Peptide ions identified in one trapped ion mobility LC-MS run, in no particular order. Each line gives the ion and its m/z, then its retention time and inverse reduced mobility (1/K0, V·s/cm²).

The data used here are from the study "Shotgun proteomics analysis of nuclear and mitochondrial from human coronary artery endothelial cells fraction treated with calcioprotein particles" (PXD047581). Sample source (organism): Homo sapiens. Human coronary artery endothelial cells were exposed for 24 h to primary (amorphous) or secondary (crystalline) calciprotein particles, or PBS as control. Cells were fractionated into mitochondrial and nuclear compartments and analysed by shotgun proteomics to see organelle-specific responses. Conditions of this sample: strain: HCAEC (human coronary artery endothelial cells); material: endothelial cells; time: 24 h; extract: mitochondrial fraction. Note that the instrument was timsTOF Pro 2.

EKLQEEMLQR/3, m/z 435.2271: 14.0 min, 1/K0 0.732
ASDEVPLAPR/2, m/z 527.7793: 17.1 min, 1/K0 0.833
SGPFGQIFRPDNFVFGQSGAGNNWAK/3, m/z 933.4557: 46.6 min, 1/K0 0.958
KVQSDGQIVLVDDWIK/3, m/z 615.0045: 38.8 min, 1/K0 0.880
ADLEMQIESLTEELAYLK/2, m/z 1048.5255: 53.2 min, 1/K0 1.212
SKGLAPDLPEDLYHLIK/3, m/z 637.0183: 43.0 min, 1/K0 0.891
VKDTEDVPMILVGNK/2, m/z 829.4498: 29.5 min, 1/K0 1.061
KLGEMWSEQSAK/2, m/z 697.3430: 14.8 min, 1/K0 0.957
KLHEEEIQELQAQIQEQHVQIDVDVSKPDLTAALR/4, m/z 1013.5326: 42.6 min, 1/K0 1.090
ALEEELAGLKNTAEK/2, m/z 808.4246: 24.1 min, 1/K0 1.054